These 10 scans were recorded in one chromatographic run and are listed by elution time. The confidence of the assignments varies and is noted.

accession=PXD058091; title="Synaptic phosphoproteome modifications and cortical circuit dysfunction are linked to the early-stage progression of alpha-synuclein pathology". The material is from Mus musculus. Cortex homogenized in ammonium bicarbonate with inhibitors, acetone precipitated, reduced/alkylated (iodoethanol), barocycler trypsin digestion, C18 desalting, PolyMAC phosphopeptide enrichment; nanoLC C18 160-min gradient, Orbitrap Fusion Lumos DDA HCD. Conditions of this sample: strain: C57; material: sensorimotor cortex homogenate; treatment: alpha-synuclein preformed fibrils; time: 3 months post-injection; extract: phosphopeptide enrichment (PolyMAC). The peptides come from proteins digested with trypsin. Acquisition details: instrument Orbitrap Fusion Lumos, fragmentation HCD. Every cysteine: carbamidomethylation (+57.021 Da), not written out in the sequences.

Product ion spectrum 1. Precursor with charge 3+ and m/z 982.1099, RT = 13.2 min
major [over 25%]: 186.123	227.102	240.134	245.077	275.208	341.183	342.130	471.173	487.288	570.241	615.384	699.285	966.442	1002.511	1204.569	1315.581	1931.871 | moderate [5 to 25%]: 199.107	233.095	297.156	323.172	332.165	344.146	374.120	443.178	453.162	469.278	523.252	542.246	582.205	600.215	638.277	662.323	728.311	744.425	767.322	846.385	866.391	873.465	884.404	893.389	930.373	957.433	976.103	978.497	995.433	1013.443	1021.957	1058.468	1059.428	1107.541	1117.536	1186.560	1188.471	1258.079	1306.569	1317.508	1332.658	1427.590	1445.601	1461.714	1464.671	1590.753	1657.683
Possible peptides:
1. EGKPEDEVEPEDEEKSDEEEKPDKK (99%)
Matched intensity: 78%; Source protein: Transcription elongation factor A (SII)-like 6 (Tceal6, Q9DB24); Protein positions: 15-39; Taxon: Mus musculus; Neutral mass: 2943.308 Da; Order taken from the database: E1-K3, P4-V8, P10-D12, P22-D23
Fragment assignments:
487.288 → y4
471.173 → int(PEDE)
342.130 → int(PED)
275.208 → y2
186.123 → int(GK)
1204.569 → y10
699.285 → int(PEDEVE)
1315.581 → y22++
966.442 → y16++
341.183 → int(KPD)
570.241 → int(PEDEV)
227.102 → int(PE)
615.384 → y5
245.077 → int(ED)
1931.871 → y16
1002.511 → y8
297.156 → b3-H2O
600.215 → int(PEDEE)
199.107 → int(PE-CO)
469.278 → y4-H2O
374.120 → int(EDE)
995.433 → b9-H2O
1332.658 → y11
976.103 → p-H2O+++
728.311 → int(PEDEEK)
1117.536 → y9
866.391 → b8-H2O
1013.443 → b9
873.465 → y7
1306.569 → y22-H2O++
884.404 → b8
1590.753 → y13
1186.560 → y10-H2O
957.433 → y16-H2O++
344.146 → int(DEV)
1021.957 → y17-H2O++
744.425 → y6
638.277 → b6-H2O
1461.714 → y12
523.252 → b5-H2O
767.322 → b7-H2O

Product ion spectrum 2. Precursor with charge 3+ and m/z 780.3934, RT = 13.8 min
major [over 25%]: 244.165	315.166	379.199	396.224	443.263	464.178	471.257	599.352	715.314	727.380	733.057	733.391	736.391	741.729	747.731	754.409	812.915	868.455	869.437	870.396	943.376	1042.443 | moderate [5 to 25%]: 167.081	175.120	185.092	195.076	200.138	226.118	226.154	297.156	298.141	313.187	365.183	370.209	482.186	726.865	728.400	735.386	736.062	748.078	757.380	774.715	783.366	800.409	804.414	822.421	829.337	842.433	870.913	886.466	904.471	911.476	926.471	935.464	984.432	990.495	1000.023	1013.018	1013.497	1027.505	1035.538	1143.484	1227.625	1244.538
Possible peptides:
1. KADGVKPQTNSTKNSSAITS[Phospho]PK (95%)
Matched intensity: 34%; Source protein: Calcium/calmodulin-dependent protein kinase type II subunit beta (Camk2b, P28652); Protein positions: 348-369; Taxon: Mus musculus; Neutral mass: 2338.158 Da; Order taken from the database: K1-A2, G4-V5, P7-T12, A17-S20, P21-K22
Fragment assignments:
244.165 → y2
315.166 → b3
471.257 → b5
599.352 → b6
443.263 → a5
870.396 → y8
747.731 → p-H3PO4+++
226.154 → y2-H2O
870.913 → y16++
297.156 → b3-H2O
822.421 → b16++
313.187 → y3-H3PO4
200.138 → b2
774.715 → p-NH3+++
1227.625 → b12
984.432 → y9
783.366 → y7
298.141 → b3-NH3
735.386 → b14++
886.466 → y9-H3PO4

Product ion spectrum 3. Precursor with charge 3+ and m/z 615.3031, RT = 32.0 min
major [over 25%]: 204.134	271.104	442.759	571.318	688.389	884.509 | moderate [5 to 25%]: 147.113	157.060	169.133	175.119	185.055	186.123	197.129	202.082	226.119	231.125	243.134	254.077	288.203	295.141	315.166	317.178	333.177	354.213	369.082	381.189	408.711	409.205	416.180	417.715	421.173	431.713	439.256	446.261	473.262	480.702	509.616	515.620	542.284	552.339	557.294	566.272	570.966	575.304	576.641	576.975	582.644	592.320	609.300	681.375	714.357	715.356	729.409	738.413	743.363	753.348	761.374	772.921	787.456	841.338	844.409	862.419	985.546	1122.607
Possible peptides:
1. SNS[Phospho]PQKHTPVLELEGK (99%)
Matched intensity: 70%; Source protein: Adenylyl cyclase-associated protein 2 (Cap2, Q9CYT6); Protein positions: 314-329; Taxon: Mus musculus; Neutral mass: 1842.887 Da; Order taken from the database: S1-N2, P4-K6, H7-T8
Fragment assignments:
884.509 → y8
688.389 → y6
204.134 → y2
442.759 → y8++
271.104 → b3-H3PO4
202.082 → b2
169.133 → int(PV-CO)
575.304 → y5
446.261 → y4
787.456 → y7
431.713 → b8-H3PO4++
439.256 → int(PVLE)
609.300 → p-H2O+++
582.644 → p-H3PO4+++
147.113 → y1
226.119 → int(PQ)
738.413 → y13++
729.409 → y13-H2O++
197.129 → int(PV)
315.166 → y3-H2O
333.177 → y3
243.134 → int(LE)
480.702 → b8++
862.419 → b8-H3PO4
841.338 → b7-H2O
681.375 → y12-NH3++
186.123 → y2-H2O
185.055 → b2-NH3
369.082 → b3
592.320 → int(PQKHT)
421.173 → b7-H2O++
557.294 → y5-H2O
1122.607 → y10
552.339 → int(PVLEL)
761.374 → b7-H3PO4
381.189 → b7-H3PO4++
354.213 → int(PQK)
772.921 → y14-H3PO4++

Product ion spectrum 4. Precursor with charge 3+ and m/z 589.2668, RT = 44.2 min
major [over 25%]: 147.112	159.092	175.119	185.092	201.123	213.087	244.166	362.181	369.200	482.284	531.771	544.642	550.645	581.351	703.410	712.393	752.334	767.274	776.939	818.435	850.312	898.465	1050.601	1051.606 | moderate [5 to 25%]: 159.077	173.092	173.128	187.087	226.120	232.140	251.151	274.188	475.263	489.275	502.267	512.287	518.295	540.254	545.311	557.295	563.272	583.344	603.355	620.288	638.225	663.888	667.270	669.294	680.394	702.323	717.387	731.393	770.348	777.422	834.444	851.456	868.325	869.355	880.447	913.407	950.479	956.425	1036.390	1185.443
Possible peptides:
1. RNS[Phospho]AEETWMVIHGR (99%)
Matched intensity: 42%; Source protein: Cytochrome b5 type B (Cyb5b, Q9CQX2); Protein positions: 31-44; Taxon: Mus musculus; Neutral mass: 1764.779 Da; Order taken from the database: R1-E5
Fragment assignments:
581.351 → y5
712.393 → y6
159.092 → imm W
175.119 → y1
482.284 → y4
850.312 → b7-H2O
369.200 → y3
767.274 → b6
898.465 → y7
770.348 → b7-H3PO4
540.254 → b5-H3PO4
956.425 → b8-H3PO4
1036.390 → b8-H2O
232.140 → y2
669.294 → b6-H3PO4
868.325 → b7
638.225 → b5
1185.443 → b9
251.151 → int(IH)

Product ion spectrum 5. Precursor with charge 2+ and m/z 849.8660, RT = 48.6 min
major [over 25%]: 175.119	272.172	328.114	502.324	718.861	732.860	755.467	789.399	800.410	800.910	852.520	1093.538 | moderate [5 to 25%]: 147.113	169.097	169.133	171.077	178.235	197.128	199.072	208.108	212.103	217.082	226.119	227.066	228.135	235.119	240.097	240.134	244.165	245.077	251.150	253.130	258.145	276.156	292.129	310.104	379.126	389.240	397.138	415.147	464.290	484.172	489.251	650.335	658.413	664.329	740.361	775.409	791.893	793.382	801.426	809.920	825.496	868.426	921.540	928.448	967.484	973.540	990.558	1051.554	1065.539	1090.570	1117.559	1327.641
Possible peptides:
1. EDTSSCS[Phospho]PPGVLLEK (90%)
Matched intensity: 31%; Source protein: Rho GTPase-activating protein 39 (Arhgap39, P59281); Protein positions: 163-177; Taxon: Mus musculus; Neutral mass: 1697.717 Da; Order taken from the database: E1-D2, T3-S7, G10-V11
Fragment assignments:
852.520 → y8
502.324 → y4
755.467 → y7
328.114 → b3-H2O
921.540 → y9-H3PO4
147.113 → y1
276.156 → y2
389.240 → y3
245.077 → b2
227.066 → b2-H2O
258.145 → y2-H2O
217.082 → a2
464.290 → int(PPGVL)
415.147 → b4-H2O
658.413 → y6

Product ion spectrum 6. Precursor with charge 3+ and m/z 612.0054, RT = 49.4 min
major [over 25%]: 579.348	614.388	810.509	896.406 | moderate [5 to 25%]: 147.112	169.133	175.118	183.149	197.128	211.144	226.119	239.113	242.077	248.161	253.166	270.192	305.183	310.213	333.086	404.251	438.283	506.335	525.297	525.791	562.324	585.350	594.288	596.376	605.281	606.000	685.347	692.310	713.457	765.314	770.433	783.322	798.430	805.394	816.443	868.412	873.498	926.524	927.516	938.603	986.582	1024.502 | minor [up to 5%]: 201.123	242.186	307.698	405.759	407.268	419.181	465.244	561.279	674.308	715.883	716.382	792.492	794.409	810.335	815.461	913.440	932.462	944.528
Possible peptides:
1. LRS[Phospho]VSCLKPVPIVGTK (95%)
Matched intensity: 75%; Source protein: Saccharopine dehydrogenase-like oxidoreductase (Sccpdh, Q8R127); Protein positions: 213-228; Taxon: Mus musculus; Neutral mass: 1832.994 Da; Order taken from the database: L1-R2, S3-C6, P11-I12
Fragment assignments:
810.509 → y8
614.388 → y6
896.406 → b7
579.348 → p-H3PO4+++
798.430 → b7-H3PO4
868.412 → a7
783.322 → b6
169.133 → int(PV-CO)
305.183 → y3
926.524 → b8-H3PO4
404.251 → y4
147.112 → y1
197.128 → int(PV)
211.144 → int(PI)
685.347 → b6-H3PO4
183.149 → int(PI-CO)
438.283 → b4-H3PO4
605.281 → b5-H2O
310.213 → int(VPI)
765.314 → b6-H2O
938.603 → y9
248.161 → y2
506.335 → int(PVPIV)
1024.502 → b8
253.166 → b2-NH3
713.457 → y7
606.000 → p-H2O+++
596.376 → y6-H2O
270.192 → b2
407.268 → int(PVPI)
792.492 → y8-H2O
561.279 → b9++
307.698 → y6++
716.382 → b12++ isotope
242.186 → int(LK)
715.883 → b12++
419.181 → b3-H2O
405.759 → y8++

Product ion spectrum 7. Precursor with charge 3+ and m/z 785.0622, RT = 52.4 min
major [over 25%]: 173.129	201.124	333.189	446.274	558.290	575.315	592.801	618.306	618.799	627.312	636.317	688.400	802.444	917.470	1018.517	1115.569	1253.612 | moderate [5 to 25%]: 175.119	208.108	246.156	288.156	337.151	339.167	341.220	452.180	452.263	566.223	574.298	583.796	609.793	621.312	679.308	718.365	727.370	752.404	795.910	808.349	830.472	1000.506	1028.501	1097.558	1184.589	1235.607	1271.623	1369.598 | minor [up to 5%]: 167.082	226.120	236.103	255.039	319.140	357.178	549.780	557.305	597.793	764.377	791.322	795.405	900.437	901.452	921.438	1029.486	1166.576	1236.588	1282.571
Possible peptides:
1. SLLQGDFHALSSSPDLFSYIR (90%)
Matched intensity: 39%; Source protein: Amino acid transporter heavy chain SLC3A2 (Slc3a2, Q3TN39); Protein positions: 428-448; Taxon: Mus musculus; Neutral mass: 2352.165 Da; Order taken from the database: S1-L2, L3-L10, S13-I20
Fragment assignments:
1253.612 → y11-H2O
173.129 → a2
627.312 → y11-H2O++
592.801 → y10++
636.317 → y11++
201.124 → b2
1271.623 → y11
1184.589 → y10
718.365 → y19+++
175.119 → y1
583.796 → y10-H2O++
1097.558 → y9
288.156 → int(LSS)
1166.576 → y10-H2O

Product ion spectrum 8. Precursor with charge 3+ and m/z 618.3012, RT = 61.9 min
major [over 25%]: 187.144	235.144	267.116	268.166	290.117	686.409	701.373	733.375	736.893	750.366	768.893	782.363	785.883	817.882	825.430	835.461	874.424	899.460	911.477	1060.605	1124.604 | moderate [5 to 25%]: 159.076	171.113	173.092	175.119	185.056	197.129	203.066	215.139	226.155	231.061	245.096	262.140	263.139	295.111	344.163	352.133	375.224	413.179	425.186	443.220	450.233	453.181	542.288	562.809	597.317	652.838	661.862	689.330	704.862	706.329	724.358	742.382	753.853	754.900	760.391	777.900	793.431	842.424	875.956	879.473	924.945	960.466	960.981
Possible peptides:
1. DDNGEATDHLVPTILDK (90%)
Matched intensity: 6%; Source protein: Glycoprotein endo-alpha-1,2-mannosidase (Manea, Q6NXH2); Protein positions: 195-211; Taxon: Mus musculus; Neutral mass: 1851.882 Da; Order taken from the database: G4-V11, P12-I14, D16-K17
Fragment assignments:
686.409 → y6
375.224 → y3
231.061 → b2
203.066 → a2
262.140 → y2
754.900 → y14++

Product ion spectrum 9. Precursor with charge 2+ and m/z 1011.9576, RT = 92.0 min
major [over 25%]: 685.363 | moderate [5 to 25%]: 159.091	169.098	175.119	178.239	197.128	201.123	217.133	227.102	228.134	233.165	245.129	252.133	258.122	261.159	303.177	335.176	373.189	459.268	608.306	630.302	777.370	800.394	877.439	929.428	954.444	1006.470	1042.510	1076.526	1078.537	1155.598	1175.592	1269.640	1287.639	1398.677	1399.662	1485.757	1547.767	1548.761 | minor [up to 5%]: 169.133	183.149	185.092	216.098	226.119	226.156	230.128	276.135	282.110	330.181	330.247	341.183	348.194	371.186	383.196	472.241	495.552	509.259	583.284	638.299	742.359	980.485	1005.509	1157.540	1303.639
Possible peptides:
1. WASS[Phospho]LENLLEDPEGVQR (45%)
2. WAS[Phospho]SLENLLEDPEGVQR (45%)
The site of the modification is ambiguous.
Source protein: Regulator of G-protein signaling 10 (Rgs10, Q9CQE5); Protein positions: 38-54; Taxon: Mus musculus; Neutral mass: 2021.901 Da
Fragment assignments, taking the likeliest candidate:
685.363 → y6
929.428 → y8
1042.510 → y9
800.394 → y7
175.119 → y1
159.091 → imm W
1269.640 → y11
1398.677 → y12
459.268 → y4
1155.598 → y10
303.177 → y2
227.102 → int(PE)
228.134 → int(NL)
258.122 → b2
230.128 → a2

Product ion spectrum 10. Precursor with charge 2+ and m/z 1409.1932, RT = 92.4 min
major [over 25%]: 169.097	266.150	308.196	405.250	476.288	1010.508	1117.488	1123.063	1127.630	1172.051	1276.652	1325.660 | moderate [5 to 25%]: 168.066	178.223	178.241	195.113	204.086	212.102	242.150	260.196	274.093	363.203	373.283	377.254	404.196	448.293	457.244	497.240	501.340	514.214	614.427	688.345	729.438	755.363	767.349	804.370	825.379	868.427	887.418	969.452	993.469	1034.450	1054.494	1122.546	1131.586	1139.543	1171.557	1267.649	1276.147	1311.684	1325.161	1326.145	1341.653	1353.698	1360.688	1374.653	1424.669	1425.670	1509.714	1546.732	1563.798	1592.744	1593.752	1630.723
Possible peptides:
1. APPPLPPVYSMETET[Phospho]PTAEDIQLLK (75%)
2. APPPLPPVYSMET[Phospho]ETPTAEDIQLLK (10%)
The site of the modification is ambiguous.
Source protein: Serine/threonine-protein phosphatase 2A 56 kDa regulatory subunit (Ppp2r5d, Q7TNL5); Protein positions: 517-541; Taxon: Mus musculus; Neutral mass: 2816.372 Da
Fragment assignments, taking the likeliest candidate:
1127.630 → y10
476.288 → b5
1276.652 → y23-H3PO4++ isotope
1325.660 → y23++ isotope
169.097 → b2
405.250 → int(PPPL)
1172.051 → y20++ isotope
308.196 → int(PPL)
266.150 → b3
1122.546 → y20-H3PO4++
448.293 → a5
514.214 → int(PTAED)
1325.161 → y23++
614.427 → y5
1171.557 → y20++
501.340 → y4
1593.752 → b15-H3PO4 isotope
1276.147 → y23-H3PO4++
457.244 → int(PPVY)
363.203 → b4
729.438 → y6
1509.714 → b14
373.283 → y3
1592.744 → b15-H3PO4
825.379 → y14-H2O++
260.196 → y2